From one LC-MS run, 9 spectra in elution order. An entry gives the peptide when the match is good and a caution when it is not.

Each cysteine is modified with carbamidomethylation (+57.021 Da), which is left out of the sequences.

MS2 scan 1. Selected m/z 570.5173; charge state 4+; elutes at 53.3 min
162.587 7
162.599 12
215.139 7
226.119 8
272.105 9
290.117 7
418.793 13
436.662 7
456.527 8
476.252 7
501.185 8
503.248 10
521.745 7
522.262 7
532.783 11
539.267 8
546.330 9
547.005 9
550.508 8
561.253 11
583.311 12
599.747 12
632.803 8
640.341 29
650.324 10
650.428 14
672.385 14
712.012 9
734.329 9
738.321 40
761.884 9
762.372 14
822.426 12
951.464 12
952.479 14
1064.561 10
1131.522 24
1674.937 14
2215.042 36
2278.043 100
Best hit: M[Oxidation]DKDHNDEITLEEFKEAAK
Assignment confidence: 0.90
Other contenders: none found
Modifications: oxidation on M1
Molecular formula: C96H151N25O37S
Precursor mass error: -1.0 ppm
Annotation:
436.66 b7++
476.25 y8++
501.19 b8++
532.78 y9++
546.33 y5
583.31 y10++
599.75 b10-NH3++
761.88 y13++
822.43 y7
951.46 y8
1064.56 y9

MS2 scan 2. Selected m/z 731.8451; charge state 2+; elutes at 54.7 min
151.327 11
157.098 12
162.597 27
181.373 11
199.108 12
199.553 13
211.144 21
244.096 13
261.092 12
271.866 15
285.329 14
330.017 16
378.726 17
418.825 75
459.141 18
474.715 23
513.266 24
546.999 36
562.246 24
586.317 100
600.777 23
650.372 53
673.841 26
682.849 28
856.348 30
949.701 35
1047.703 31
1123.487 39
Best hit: LPEPSSVS[Phospho]PPTGSK
Assignment confidence: 0.40
Other contenders: LPEPSS[Phospho]VSPPTGSK (0.15)
The peaks do not settle the modification site.
Annotation (first sequence):
211.14 b2
513.27 y11-H3PO4++
562.25 y11++
586.32 y6
682.85 parent-H3PO4++
1123.49 y11

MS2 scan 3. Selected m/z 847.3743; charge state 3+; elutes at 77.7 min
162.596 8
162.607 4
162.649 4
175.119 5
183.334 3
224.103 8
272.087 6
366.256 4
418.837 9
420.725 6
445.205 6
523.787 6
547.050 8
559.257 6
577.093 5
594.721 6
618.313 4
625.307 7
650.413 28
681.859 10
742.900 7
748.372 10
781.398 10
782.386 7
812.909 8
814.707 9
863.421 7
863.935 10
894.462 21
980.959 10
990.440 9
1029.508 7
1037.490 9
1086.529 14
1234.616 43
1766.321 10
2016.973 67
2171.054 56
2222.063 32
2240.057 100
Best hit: SDS[Phospho]PGGSFTFDKPQDLGVSHPER
Assignment confidence: 0.50
Other contenders: S[Phospho]DSPGGSFTFDKPQDLGVSHPER (0.45)
The peaks do not settle the modification site.
Annotation (first sequence):
175.12 y1
272.09 b3-H3PO4
625.31 y5
681.86 y12++
781.40 y7
812.91 y14++
814.71 parent-H3PO4+++
863.42 y15++
1037.49 y19++
1234.62 y11
2016.97 y18
2171.05 y20
2240.06 y21-H3PO4

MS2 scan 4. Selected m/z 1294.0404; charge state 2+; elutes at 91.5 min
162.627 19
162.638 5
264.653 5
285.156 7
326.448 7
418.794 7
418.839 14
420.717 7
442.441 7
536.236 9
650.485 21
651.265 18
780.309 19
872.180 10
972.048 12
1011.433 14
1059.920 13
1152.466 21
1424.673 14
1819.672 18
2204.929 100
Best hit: GNLPSPALESSDS[Phospho]SNATVEDEEMK
Assignment confidence: 0.15
Other contenders: GNLPSPALESSDSS[Phospho]NATVEDEEMK (0.15); GNLPSPALESS[Phospho]DSSNATVEDEEMK (0.10); GNLPSPALES[Phospho]SDSSNATVEDEEMK (0.10)
The peaks do not settle the modification site.
Annotation (first sequence):
285.16 b3
536.24 y4
651.27 y5
780.31 y6
1059.92 y19++
1819.67 y16-H2O
2204.93 y21-H3PO4

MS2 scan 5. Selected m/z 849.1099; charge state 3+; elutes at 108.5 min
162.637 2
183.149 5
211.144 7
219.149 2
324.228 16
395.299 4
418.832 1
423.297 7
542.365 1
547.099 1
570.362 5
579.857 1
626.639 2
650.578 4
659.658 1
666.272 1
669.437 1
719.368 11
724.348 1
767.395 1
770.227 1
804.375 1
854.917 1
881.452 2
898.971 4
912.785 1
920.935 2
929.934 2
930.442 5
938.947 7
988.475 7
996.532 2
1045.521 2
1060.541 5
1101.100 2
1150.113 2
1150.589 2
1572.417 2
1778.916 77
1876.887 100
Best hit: FVPLLVPAGSAPTVRPGS[Phospho]PSTSTAR
Assignment confidence: 0.75
Other contenders: FVPLLVPAGS[Phospho]APTVRPGSPSTSTAR (0.05); FVPLLVPAGSAPT[Phospho]VRPGSPSTSTAR (0.05)
The peaks do not settle the modification site.
Annotation (first sequence):
183.15 internal-PL-CO
211.14 internal-PL
219.15 a2
324.23 internal-PLL
423.30 internal-VPLL
570.36 b5
669.44 b6
719.37 y7
854.92 y17++
929.93 y19-H2O++
930.44 y19-NH3++
938.95 y19++
988.48 y20++
1101.10 y23-H3PO4++
1150.11 y23++
1150.59 b23++
1778.92 y19-H3PO4
1876.89 y19

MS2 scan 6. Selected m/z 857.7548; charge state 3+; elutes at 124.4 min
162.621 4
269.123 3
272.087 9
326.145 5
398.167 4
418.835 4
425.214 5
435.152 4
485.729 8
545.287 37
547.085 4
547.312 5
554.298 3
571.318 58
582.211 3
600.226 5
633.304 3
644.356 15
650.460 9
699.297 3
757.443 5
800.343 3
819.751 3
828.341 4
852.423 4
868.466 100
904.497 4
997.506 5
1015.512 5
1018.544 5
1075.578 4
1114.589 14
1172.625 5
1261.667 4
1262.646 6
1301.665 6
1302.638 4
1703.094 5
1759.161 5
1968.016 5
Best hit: RHAS[Phospho]LPLDVTDNPGNFIVPLCR
Assignment confidence: 0.85
Other contenders: none found
Modifications: phosphorylation on S4
Molecular formula: C109H176N33O35PS
Precursor mass error: -1.5 ppm
Annotation:
269.12 internal-NPG
485.73 b8++
545.29 y4
547.31 b5-H3PO4
644.36 y5
757.44 y6
904.50 y7
1018.54 y8
1075.58 y9
1172.63 y10
1301.67 b12-H3PO4

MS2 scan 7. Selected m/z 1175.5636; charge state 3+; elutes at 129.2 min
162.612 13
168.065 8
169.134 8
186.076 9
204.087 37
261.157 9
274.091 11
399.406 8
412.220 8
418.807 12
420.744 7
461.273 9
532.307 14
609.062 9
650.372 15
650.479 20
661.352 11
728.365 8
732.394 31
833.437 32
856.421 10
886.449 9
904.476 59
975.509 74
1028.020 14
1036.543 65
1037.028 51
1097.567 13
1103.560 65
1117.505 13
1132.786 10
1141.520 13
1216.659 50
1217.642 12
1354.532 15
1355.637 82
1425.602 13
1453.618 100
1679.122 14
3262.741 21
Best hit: IQS[Phospho]DVTHSAMFGVPVSQSTQQLQAATAEASLNK
Assignment confidence: 0.45
Other contenders: IQSDVTHS[Phospho]AMFGVPVSQSTQQLQAATAEASLNK (0.30); IQSDVT[Phospho]HSAMFGVPVSQSTQQLQAATAEASLNK (0.15)
The peaks do not settle the modification site.
Annotation (first sequence):
261.16 y2
412.22 internal-PVSQ
461.27 y4
532.31 y5
661.35 y6
728.37 y14-NH3++
732.39 y7
833.44 y8
886.45 y9-H2O
904.48 y9
975.51 y10
1028.02 y20-NH3++
1036.54 y20++
1103.56 y11
1216.66 y12
1354.53 b12
1355.64 b13-H3PO4
1453.62 b13

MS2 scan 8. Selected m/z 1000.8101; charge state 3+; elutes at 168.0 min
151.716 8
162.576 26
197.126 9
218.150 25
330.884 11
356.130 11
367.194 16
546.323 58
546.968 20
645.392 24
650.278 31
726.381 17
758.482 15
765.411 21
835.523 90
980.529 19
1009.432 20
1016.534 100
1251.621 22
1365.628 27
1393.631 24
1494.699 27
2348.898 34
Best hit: S[Phospho]PSLPTTVGGSLTDLEDSFNEQVQSLAK
Assignment confidence: 0.55
Other contenders: SPS[Phospho]LPTTVGGSLTDLEDSFNEQVQSLAK (0.10); SPSLPTTVGGS[Phospho]LTDLEDSFNEQVQSLAK (0.10)
The peaks do not settle the modification site.
Annotation (first sequence):
218.15 y2
367.19 b4-H3PO4
546.32 y5
645.39 y6
765.41 b8-H3PO4
1016.53 y9
1365.63 a14
1393.63 b14
1494.70 y13

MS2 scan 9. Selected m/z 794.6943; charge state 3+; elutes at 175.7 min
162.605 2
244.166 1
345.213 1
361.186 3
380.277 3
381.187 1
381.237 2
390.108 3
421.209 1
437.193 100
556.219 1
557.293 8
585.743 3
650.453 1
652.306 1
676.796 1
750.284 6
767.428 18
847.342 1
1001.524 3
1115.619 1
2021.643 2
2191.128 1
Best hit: [Gln->pyro-Glu]-QPT[Phospho]PPPS[Phospho]PPPELSFPLPDTPK
Assignment confidence: 0.90
Other contenders: none found
Modifications: cyclisation to pyroglutamate on the N-terminus, phosphorylation on T3 and phosphorylation on S7
Molecular formula: C105H158N22O37P2
Precursor mass error: -1.0 ppm
Annotation:
244.17 y2
345.21 y3
390.11 b3
421.21 internal-PPPE
556.22 internal-PPPS[Phospho]P
557.29 y5
750.28 b7-H3PO4
767.43 y7
847.34 b8-H3PO4
1001.52 y9

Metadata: The sample was prepared from Carassius carassius. Recorded for this sample: material: brain; extract: phosphopeptides (TiO2 enrichment). Enzymatic digestion was performed using trypsin. Measurements were performed with Q Exactive as the instrument.